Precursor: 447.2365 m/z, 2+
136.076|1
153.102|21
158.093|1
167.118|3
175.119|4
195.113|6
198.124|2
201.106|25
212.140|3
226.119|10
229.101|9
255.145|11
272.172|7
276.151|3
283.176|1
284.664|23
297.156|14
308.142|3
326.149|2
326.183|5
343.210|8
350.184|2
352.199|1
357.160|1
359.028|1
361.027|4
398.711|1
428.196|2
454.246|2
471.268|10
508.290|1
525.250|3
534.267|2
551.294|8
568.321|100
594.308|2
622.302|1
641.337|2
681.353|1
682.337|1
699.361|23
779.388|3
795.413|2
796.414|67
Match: PPMPQAPR - 0.99
Chemical formula: C39H64N12O10S | Calculated monoisotopic mass: 892.4589 Da | Precursor error: -0.5 ppm | Explained intensity: 89% | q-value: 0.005 | Source protein: U1 small nuclear ribonucleoprotein A (Snrpa, Q62189) | Taxon: Mus musculus | Measured neutral mass: 892.458 Da | Specificity: one end was not made by the enzyme | Stretches of unproven order: none
Peaks accounted for:
- 158.09: y1-NH3
- 167.12: a2
- 175.12: y1
- 195.11: b2
- 198.12: int. PQ-CO
- 201.11: int. PM-CO
- 226.12: int. PQ
- 229.10: int. PM
- 255.15: y2-NH3
- 272.17: y2
- 276.15: y5-NH3^2+
- 284.66: y5^2+
- 297.16: int. PQA
- 308.14: b3-H2O
- 326.18: y3-NH3
- 343.21: y3
- 350.18: y6^2+
- 357.16: int. MPQ
- 398.71: y7^2+
- 428.20: int. MPQA
- 454.25: y4-NH3
- 471.27: y4
- 525.25: int. PMPQA
- 551.29: y5-NH3
- 568.32: y5
- 594.31: a6
- 622.30: b6
- 682.34: y6-NH3
- 699.36: y6
- 779.39: y7-NH3
- 796.41: y7

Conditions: The sample was sourced from Mus musculus. The sample: strain: C57BL/6; material: primary cortical neurons (embryonic, 7 days in vitro); medium: neurobasal medium with B27; extract: N-terminal peptide enrichment (TAILS); fraction: fraction 1. Peptides were produced with trypsin as the protease. These are HCD spectra acquired on LTQ Orbitrap.